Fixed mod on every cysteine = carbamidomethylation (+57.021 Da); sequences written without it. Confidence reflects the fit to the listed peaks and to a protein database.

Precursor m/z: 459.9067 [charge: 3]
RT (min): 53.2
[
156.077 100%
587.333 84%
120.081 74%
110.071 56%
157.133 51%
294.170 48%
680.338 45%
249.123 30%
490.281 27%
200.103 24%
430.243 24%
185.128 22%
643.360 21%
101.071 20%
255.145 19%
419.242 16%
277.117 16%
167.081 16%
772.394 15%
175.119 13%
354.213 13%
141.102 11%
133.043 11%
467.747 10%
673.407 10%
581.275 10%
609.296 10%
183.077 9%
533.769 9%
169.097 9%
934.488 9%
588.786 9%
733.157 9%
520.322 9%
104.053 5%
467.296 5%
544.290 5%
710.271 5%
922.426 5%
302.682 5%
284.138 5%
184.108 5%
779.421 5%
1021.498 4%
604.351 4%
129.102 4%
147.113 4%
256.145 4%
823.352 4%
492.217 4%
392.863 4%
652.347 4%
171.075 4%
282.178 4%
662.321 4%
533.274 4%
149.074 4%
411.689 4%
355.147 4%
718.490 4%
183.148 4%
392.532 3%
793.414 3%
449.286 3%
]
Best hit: LAQMCGLHIVVH
Est. probability: 99%
Competing matches: n/a
PTMs: only the fixed ones; Molecular formula: C60H100N18O15S2; Theoretical neutral mass: 1376.7057 Da; Error: -5.4 ppm; Explained intensity: 35%; Cleavages seen: 8 of 11; Protein match: Clathrin heavy chain 1 (CLTC, Q00610); Protein positions: 1268-1279; Precursor neutral mass: 1376.698 Da; Residues whose order the peaks leave open: L1-A2, C5-L7
Peaks accounted for: 156.077 y1, 110.071 imm. H, 157.133 a2, 185.128 b2, 101.071 imm. Q, 255.145 y2, 354.213 y3, 133.043 imm. C(cam), 467.747 y8²⁺, 934.488 y8, 588.786 y10-NH3²⁺, 104.053 imm. M, 467.296 y4, 302.682 y5²⁺, 604.351 y5, 533.274 y9²⁺, 449.286 y4-H2O
Likely also present: VEHGSVALPAIMR [z=3] - 175.119 y1, 419.242 y3, 490.281 y4, 587.333 y5, 609.296 b6, 680.338 b7, 793.414 b8

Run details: In terms of species, the sample is from Homo sapiens. Sample conditions: strain: HCA2-hTert; material: primary fibroblasts; genotype: ATG7 knockout; treatment: heavy SILAC labeling (13C6 Arg, 13C6 Lys); time: 2 days of labeling; medium: SILAC MEM with 15% dialyzed FBS; setting: confluent quiescent culture. Fragmentation type: HCD.